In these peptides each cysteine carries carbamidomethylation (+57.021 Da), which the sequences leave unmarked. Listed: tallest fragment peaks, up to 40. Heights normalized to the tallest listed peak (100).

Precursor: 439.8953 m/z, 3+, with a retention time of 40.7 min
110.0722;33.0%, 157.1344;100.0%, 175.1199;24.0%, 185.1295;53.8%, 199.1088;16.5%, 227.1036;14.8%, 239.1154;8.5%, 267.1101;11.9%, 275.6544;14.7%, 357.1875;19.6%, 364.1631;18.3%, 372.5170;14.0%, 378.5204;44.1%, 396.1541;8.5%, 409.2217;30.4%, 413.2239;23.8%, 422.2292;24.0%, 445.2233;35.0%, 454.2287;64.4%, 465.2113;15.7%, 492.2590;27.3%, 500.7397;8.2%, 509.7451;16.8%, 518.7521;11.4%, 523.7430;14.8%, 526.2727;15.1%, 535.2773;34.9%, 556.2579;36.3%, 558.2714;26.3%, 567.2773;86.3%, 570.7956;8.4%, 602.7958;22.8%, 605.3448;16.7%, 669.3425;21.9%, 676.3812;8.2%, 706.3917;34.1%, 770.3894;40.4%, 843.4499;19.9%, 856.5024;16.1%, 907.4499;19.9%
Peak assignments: y1 +R 175.1199, y3 +SF 409.2217, y4 +M[Oxidation] 556.2579, y5 +L 669.3425, y6 +T 770.3894, y7 +H 907.4499, y7(2+) 454.2287, y8(2+) +E 518.7521, y9(2+) +P 567.2773, y9(3+) 378.5204, y10(2+) +A 602.7958, b2 +LA 185.1295, y4-CH4SO 492.2590, y5-CH4SO 605.3448, y6-CH4SO 706.3917, y7-CH4SO 843.4499, y7-CH4SO(2+) 422.2292, y7-H2O(2+) 445.2233, y8-H2O(2+) 509.7451, y9-CH4SO(2+) 535.2773, y9-H2O(2+) 558.2714, y10-CH4SO(2+) 570.7956, a2 157.1344, internal PE-CO 199.1088, internal PE 227.1036, internal HT 239.1154, internal EH 267.1101, internal PEH 364.1631, internal PEHT 465.2113, H immonium 110.0722
Peptide call: LAPEHTLM[Oxidation]SFR (0.99)
Calculated monoisotopic mass: 1316.6547 Da
Mass error: +7.1 ppm
Bond coverage: 9 of 10
From protein: Glycerophosphodiester phosphodiesterase domain-containing protein 5 (GDPD5, Q8WTR4)
Protein positions: 239-249
Species: Homo sapiens
Order taken from the database: S9-F10

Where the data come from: The sample was prepared from Homo sapiens. Note that fragmentation was by HCD.